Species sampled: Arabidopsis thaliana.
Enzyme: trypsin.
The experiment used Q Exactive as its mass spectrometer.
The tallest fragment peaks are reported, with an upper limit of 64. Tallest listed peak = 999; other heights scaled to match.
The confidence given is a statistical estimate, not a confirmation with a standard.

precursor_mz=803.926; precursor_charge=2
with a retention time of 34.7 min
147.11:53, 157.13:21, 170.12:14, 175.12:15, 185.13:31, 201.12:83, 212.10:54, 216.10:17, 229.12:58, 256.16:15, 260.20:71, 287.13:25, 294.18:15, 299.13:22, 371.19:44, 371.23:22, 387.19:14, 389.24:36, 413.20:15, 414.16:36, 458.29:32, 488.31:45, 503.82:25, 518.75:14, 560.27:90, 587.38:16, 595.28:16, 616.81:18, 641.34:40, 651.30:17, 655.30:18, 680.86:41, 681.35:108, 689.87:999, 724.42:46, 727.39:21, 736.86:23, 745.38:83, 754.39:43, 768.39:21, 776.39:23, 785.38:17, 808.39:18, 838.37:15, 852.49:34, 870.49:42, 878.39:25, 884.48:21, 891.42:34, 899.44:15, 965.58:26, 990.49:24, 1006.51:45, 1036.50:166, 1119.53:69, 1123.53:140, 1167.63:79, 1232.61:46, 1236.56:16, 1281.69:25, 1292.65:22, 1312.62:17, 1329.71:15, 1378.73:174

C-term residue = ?
K = lysine.

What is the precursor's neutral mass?
That works out to 1605.837 Da: (m/z − 1.00728) × 2.

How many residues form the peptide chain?
It has 14 residues.

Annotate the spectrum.
* 147.11 = y1
* 260.20 = y2
* 389.24 = y3
* 488.31 = y4
* 587.38 = y5
* 724.42 = y6
* 852.49 = y7
* 965.58 = y8
* 1167.63 = y10
* 1281.69 = y11
* 641.34 = y11²⁺
* 1378.73 = y12
* 689.87 = y12²⁺
* 754.39 = y13²⁺
* 229.12 = b2
* 1119.53 = b10
* 560.27 = b10²⁺
* 371.23 = y3-H2O
* 680.86 = y12-H2O²⁺
* 681.35 = y12-NH3²⁺
* 745.38 = y13-H2O²⁺
* 201.12 = a2
* 212.10 = internal PN
* 299.13 = internal PNS
* 414.16 = internal PNSD
* 655.30 = internal PNSDLQ

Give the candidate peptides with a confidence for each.
VEPNSDLQHVVEIK
ID confidence: 99%

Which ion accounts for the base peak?
mz=689.87; ion=y12²⁺; description=the last 12 residues (PNSDLQHVVEIK), charge 2+